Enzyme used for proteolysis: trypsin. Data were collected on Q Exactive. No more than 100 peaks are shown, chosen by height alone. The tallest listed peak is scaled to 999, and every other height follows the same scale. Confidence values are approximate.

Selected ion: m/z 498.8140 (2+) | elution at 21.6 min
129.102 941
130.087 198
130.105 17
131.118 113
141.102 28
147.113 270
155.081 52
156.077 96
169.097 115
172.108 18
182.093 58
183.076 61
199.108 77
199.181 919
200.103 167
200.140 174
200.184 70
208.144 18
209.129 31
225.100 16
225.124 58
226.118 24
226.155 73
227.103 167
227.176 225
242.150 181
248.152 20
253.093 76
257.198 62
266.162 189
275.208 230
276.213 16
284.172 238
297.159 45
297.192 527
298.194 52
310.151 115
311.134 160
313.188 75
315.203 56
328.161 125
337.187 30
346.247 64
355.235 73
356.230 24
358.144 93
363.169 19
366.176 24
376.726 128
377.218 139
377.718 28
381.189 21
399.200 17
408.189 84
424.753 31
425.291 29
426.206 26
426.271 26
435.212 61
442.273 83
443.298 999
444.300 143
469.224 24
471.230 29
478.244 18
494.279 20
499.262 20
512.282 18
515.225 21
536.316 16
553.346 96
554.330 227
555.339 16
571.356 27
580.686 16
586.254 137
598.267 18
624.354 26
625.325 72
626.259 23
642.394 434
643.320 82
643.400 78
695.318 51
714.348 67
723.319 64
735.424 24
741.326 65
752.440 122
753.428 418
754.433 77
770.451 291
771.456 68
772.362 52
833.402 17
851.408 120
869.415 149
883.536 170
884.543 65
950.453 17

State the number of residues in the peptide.
9 residues in total.

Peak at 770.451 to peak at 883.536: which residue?
Measured gap 113.085 versus residue mass 113.084: a match to leucine or isoleucine (L/I).

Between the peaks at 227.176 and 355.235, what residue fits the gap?
Gap: 128.059 | Match: glutamine (Q) | Residue mass: 128.059

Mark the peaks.
y1 at 147.113, y2 at 275.208, y3 at 346.247, y4 at 443.298, y5 at 571.356, y6 at 642.394, y7 at 770.451, y8 at 883.536, y8(2+) at 442.273, b2 at 227.176, b3 at 355.235, b4 at 426.271, b5 at 554.330, y1-H2O at 129.102, y1-NH3 at 130.087, y2-H2O at 257.198, y6-NH3(2+) at 313.188, y7-NH3 at 753.428, y7-NH3(2+) at 377.218, b5-H2O at 536.316, a2 at 199.181, int. PA-CO at 141.102, int. PA at 169.097, int. QA-CO at 172.108, int. QA at 200.103, int. AK at 200.140, int. QP at 226.118, int. LQ at 242.150, int. PAK at 297.192, int. QAQ at 328.161, y1-H2O iso1 at 130.105, a2 iso1 at 200.184, y2 iso1 at 276.213, int. PAK iso1 at 298.194, y7-NH3(2+) iso1 at 377.718, y4 iso1 at 444.300, y6 iso1 at 643.400, y7-NH3 iso1 at 754.433, y7 iso1 at 771.456, y8 iso1 at 884.543

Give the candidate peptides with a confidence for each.
ILQAQPAKK 0.99